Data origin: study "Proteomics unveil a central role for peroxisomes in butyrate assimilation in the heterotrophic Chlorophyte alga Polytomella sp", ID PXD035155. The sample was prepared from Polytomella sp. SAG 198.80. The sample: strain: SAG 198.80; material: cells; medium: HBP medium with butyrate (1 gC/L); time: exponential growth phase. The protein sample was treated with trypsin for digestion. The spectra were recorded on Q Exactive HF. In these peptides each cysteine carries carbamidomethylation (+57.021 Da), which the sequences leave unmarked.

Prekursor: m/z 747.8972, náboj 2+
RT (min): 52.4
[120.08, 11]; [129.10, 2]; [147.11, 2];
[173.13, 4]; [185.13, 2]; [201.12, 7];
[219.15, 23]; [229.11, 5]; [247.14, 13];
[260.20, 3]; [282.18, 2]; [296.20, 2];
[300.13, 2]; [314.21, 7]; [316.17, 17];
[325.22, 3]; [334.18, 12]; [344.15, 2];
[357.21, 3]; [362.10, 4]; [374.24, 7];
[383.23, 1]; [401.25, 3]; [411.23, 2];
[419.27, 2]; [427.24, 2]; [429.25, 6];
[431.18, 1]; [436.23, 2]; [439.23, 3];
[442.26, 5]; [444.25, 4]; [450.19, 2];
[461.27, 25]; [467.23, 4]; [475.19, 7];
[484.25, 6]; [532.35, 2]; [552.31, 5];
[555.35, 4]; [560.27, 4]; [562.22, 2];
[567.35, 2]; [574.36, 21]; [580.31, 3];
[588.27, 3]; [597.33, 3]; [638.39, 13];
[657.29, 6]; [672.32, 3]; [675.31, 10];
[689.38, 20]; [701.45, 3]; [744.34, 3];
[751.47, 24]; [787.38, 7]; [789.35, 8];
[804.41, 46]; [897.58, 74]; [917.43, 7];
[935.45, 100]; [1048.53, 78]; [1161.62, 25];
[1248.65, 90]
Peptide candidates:
1) FVSLLMDDISNLK (99%)
Mods: none | Calculated monoisotopic mass: 1493.7800 Da | Precursor error: -0.1 ppm | Intensity explained: 72% | Protein match: ACT domain-containing protein (PPAR00522_LOCUS12570, A0A7S0V0Y4) | Residues: 180-192 | Observed mass: 1493.780 Da | Order not fixed by the main ion series: F1-V2
Ions assigned:
[120.08, 11] imm F; [129.10, 2] y_1-H2O; [147.11, 2] y_1;
[173.13, 4] SL-CO internal; [185.13, 2] ?; [201.12, 7] SL internal;
[219.15, 23] a_2; [229.11, 5] ?; [247.14, 13] b_2;
[260.20, 3] y_2; [282.18, 2] ?; [296.20, 2] SLL-H2O internal;
[300.13, 2] ?; [314.21, 7] SLL internal; [316.17, 17] b_3-H2O;
[325.22, 3] ?; [334.18, 12] b_3; [344.15, 2] DDI internal;
[357.21, 3] y_3-NH3; [362.10, 4] MDD internal; [374.24, 7] y_3;
[383.23, 1] ?; [401.25, 3] ?; [411.23, 2] ?;
[419.27, 2] ?; [427.24, 2] ?; [429.25, 6] b_4-H2O;
[431.18, 1] ?; [436.23, 2] ?; [439.23, 3] ?;
[442.26, 5] ?; [444.25, 4] y_4-NH3; [450.19, 2] ?;
[461.27, 25] y_4; [467.23, 4] ?; [475.19, 7] LMDD internal;
[484.25, 6] ?; [532.35, 2] ?; [552.31, 5] ?;
[555.35, 4] ?; [560.27, 4] ?; [562.22, 2] ?;
[567.35, 2] ?; [574.36, 21] y_5; [580.31, 3] ?;
[588.27, 3] ?; [597.33, 3] ?; [638.39, 13] ?;
[657.29, 6] ?; [672.32, 3] ?; [675.31, 10] ?;
[689.38, 20] y_6; [701.45, 3] ?; [744.34, 3] ?;
[751.47, 24] ?; [787.38, 7] y_7-NH3; [789.35, 8] ?;
[804.41, 46] y_7; [897.58, 74] ?; [917.43, 7] y_8-H2O;
[935.45, 100] y_8; [1048.53, 78] y_9; [1161.62, 25] y_10;
[1248.65, 90] y_11